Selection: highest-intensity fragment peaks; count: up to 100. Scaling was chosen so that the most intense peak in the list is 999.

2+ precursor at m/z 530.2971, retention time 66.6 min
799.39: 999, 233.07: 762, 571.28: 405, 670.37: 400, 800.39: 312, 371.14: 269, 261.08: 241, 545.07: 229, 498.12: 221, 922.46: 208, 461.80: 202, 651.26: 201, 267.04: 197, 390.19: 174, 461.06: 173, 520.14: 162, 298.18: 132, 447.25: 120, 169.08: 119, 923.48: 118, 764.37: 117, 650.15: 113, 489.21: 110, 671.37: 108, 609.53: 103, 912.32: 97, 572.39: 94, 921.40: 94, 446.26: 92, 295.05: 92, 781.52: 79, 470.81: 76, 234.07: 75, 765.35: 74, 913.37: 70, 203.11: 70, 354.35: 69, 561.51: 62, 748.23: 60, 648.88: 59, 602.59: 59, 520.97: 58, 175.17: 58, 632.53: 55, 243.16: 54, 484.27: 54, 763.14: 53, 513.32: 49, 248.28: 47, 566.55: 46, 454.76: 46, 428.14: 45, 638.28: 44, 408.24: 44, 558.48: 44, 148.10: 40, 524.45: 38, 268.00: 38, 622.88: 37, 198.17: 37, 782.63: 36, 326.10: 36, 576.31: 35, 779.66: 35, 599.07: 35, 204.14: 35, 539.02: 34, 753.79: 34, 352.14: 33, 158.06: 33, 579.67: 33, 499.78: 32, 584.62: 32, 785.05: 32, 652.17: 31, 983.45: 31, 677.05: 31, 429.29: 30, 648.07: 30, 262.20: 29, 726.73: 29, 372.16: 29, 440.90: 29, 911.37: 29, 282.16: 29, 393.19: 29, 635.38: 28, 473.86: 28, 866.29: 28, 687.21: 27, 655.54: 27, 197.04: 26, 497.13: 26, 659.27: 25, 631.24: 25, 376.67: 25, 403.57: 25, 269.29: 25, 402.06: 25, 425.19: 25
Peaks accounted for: y(1) +R 175.17; y(3) +PV 371.14; y(4) +I 484.27; y(5) +S 571.28; y(6) +V 670.37; y(7) +E 799.39; b(2) +M(ox)I 261.08; b(3) +E 390.19; b(4) +V 489.21; b(5) +S 576.31; y(1)-NH3 158.06; a(2) 233.07; y(5) 13C 572.39; y(6) 13C 671.37; y(7) 13C 800.39
Candidate: M(ox)IEVSIPVR
Certainty: 99%
Formula: C46H82N12O14S
Calculated monoisotopic mass: 1058.5794 Da
Matched intensity: 43%
Cleavages seen: 6 of 8
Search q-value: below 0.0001
From protein: Glutamate dehydrogenase (gluD, D6GU59)
Residues: 38-46
Observed mass: 1058.580 Da
Stretches of unproven order: M1-I2, P7-V8

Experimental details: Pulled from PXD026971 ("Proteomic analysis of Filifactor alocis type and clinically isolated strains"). Sampled organism(s): Filifactor alocis. Sample details: material: cells; medium: fastidious anaerobe agar; time: 3 days; extract: tryptic digest (PreOmics iST). Digested with trypsin. Run on Orbitrap Fusion, fragmented with HCD. Expect fragment mass errors of up to 0.5 m/z.